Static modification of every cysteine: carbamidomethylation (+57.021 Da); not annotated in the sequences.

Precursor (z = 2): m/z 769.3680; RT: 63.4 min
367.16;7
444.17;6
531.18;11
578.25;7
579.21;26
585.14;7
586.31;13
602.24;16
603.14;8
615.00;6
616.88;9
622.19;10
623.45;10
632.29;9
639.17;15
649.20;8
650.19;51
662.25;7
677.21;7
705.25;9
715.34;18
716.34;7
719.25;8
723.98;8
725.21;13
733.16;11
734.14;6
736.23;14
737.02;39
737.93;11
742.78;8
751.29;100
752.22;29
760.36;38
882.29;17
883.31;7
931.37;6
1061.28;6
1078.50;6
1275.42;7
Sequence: WSGEM[Oxidation]SEIASGVLR
How sure: 90%
Chemical formula: C65H104N18O23S; Calculated mass: 1536.7242 Da; Explained intensity: 26%; Bond coverage: 6 of 13; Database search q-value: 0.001; Source protein: DNA helicase IV (helD, P15038); Order taken from the database: W1-E4, S6-E7, G11-R14
Peak labels:
444.17 y4
531.18 y5
579.21 a5
585.14 y6-NH3
602.24 y6
603.14 y6 isotope
677.21 b6-NH3
715.34 y7
716.34 y7 isotope
760.36 precursor-H2O++
931.37 y9
1078.50 y10

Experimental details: The sample material stems from Escherichia coli. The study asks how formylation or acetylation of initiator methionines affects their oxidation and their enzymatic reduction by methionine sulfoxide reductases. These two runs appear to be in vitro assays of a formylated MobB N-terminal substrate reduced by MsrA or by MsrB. Sample conditions: method: C18 nanoLC, Orbitrap Fusion Lumos, positive mode, DDA CID. The enzyme used for digestion was trypsin. Tandem mass spectra were obtained by CID. The fragment scans are low resolution (about ±0.5 m/z).